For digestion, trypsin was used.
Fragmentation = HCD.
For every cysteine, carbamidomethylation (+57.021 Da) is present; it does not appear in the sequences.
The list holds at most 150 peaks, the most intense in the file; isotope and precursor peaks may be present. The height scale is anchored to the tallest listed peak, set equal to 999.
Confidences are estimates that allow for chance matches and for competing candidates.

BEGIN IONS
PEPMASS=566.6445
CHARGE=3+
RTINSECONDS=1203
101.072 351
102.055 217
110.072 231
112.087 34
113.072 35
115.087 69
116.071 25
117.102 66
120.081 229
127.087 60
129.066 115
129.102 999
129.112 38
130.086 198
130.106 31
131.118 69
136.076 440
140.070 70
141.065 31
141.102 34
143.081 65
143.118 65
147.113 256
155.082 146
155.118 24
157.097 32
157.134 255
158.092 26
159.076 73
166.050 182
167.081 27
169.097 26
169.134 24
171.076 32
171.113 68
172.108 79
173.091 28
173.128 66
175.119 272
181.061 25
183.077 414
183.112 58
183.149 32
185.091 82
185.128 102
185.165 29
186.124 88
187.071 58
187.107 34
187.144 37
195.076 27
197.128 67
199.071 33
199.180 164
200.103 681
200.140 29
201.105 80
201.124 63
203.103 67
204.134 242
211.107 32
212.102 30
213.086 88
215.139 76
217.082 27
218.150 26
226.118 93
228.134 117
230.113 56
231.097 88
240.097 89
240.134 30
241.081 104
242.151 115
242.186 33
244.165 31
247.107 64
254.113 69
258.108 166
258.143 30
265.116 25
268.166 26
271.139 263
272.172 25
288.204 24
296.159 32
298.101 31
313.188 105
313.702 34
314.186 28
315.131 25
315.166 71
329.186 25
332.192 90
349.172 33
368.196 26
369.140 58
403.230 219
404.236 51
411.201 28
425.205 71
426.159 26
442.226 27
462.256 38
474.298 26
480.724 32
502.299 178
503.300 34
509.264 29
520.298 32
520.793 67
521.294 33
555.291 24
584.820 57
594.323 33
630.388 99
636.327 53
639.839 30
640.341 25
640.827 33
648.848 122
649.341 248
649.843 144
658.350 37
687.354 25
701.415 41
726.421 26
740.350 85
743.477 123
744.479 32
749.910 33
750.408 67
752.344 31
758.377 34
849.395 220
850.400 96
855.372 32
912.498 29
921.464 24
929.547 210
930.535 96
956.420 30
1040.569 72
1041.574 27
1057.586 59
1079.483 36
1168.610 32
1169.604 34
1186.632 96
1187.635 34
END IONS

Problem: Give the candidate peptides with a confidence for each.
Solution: AQALQEQGELKVAQGK
Match confidence: 0.99

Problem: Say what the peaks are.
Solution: 101.072 immonium Q; 102.055 immonium E; 129.102 y1-H2O; 130.086 y1-NH3; 130.106 y1-H2O iso1; 147.113 y1; 172.108 a2; 183.077 b2-NH3; 186.124 y2-H2O; 187.107 y2-NH3; 200.103 b2; 201.105 b2 iso1; 204.134 y2; 254.113 b3-NH3; 271.139 b3; 313.188 internal-QAL; 315.131 internal-EQG; 315.166 y3-NH3; 332.192 y3; 403.230 y4; 404.236 y4 iso1; 442.226 internal-ALQE; 502.299 y5; 503.300 y5 iso1; 520.298 y10-H2O^2; 520.793 y10-NH3^2; 521.294 y10-NH3^2 iso1; 584.820 y11-H2O^2; 630.388 y6; 639.839 b12-NH3^2; 640.341 b12-NH3^2 iso1; 648.848 y12-H2O^2; 649.341 y12-NH3^2; 649.843 y12-NH3^2 iso1; 743.477 y7; 744.479 y7 iso1; 749.910 y14^2; 929.547 y9; 1040.569 y10-NH3; 1041.574 y10-NH3 iso1; 1169.604 y11-NH3; 1186.632 y11; 1187.635 y11 iso1